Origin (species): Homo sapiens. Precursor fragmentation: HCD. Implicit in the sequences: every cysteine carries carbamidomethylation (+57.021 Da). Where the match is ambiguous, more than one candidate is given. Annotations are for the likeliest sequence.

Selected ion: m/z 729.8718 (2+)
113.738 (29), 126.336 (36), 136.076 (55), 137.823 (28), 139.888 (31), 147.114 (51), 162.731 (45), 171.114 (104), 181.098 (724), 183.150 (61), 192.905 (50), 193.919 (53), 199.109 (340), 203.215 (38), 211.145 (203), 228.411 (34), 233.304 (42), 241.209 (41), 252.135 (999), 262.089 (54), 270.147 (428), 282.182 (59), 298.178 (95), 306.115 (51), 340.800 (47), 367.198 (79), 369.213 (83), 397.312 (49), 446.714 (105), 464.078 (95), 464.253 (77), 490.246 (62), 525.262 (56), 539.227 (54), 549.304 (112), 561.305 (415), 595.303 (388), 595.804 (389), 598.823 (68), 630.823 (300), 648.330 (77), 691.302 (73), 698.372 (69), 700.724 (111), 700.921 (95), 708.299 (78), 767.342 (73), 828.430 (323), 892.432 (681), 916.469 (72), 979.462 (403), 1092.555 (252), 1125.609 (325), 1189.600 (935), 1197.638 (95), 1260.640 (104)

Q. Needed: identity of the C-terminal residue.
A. Lysine (K).

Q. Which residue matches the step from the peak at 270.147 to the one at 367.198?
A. Difference 97.051, in line with proline (P) (residue mass 97.053).

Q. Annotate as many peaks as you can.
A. y1 +K (147.114); y4 +PGY (464.253); y5 +P (561.305); y8 +PM(ox)S (892.432); y8 2+ (446.714); y9 +S (979.462); y11 +PL (1189.600); y11 2+ (595.303); y12 +A (1260.640); y12 2+ (630.823); b2 +PT (199.109); b3 +A (270.147); b4 +P (367.198); b11 (1092.555); y8-CH4SO (828.430); y12-CH4SO 2+ (598.823); b2-H2O (181.098); b3-H2O (252.135); b6-H2O (549.304); a2 (171.114); internal PL-CO (183.150); internal PL (211.145); internal APL (282.182); internal PLS (298.178); internal APLS (369.213); Imm-Y (136.076); y11 2+ 13C (595.804)

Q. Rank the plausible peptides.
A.
  PTAPLSPM(ox)SPPGYK 99%

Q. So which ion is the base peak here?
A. Peak m/z 252.135 -> b3-H2O: the first 3 residues (PTA), charge 1+ after loss of water.

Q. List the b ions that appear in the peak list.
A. b2, b3, b4 and b11.